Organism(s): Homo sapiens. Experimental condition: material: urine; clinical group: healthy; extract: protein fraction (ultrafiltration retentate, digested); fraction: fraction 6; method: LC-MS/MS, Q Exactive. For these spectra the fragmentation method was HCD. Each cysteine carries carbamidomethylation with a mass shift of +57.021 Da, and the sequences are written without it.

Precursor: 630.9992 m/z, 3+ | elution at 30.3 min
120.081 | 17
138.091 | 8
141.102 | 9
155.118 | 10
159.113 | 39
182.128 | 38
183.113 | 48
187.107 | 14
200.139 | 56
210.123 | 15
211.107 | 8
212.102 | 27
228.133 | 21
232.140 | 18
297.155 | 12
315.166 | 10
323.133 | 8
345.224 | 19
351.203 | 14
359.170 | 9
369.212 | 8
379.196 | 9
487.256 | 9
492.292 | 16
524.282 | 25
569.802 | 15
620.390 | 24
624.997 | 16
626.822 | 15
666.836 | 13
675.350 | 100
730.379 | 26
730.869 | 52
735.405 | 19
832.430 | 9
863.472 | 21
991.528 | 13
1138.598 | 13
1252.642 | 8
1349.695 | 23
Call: QVSVQPNFQQDKFLGR
Assignment confidence: 99%
Theoretical neutral mass: 1889.9748 Da
Share of listed intensity explained: 78%
Source protein: Prostaglandin-H2 D-isomerase (PTGDS, P41222)
Protein's organism: Homo sapiens
Neutral mass: 1889.976 Da
Fragment assignments: 120.081 = imm F | 159.113 = int. VS-CO | 187.107 = int. VS | 200.139 = a2 | 210.123 = b2-H2O | 211.107 = b2-NH3 | 212.102 = int. PN | 228.133 = b2 | 232.140 = y2 | 297.155 = b3-H2O | 315.166 = b3 | 345.224 = y3 | 359.170 = int. PNF | 492.292 = y4 | 524.282 = b5-H2O | 569.802 = y9++ | 620.390 = y5 | 624.997 = parent-H2O+++ | 626.822 = y10++ | 666.836 = y11-NH3++ | 675.350 = y11++ | 730.379 = y12-H2O++ | 730.869 = y12-NH3++ | 832.430 = y14++ | 863.472 = y7 | 991.528 = y8 | 1138.598 = y9 | 1252.642 = y10 | 1349.695 = y11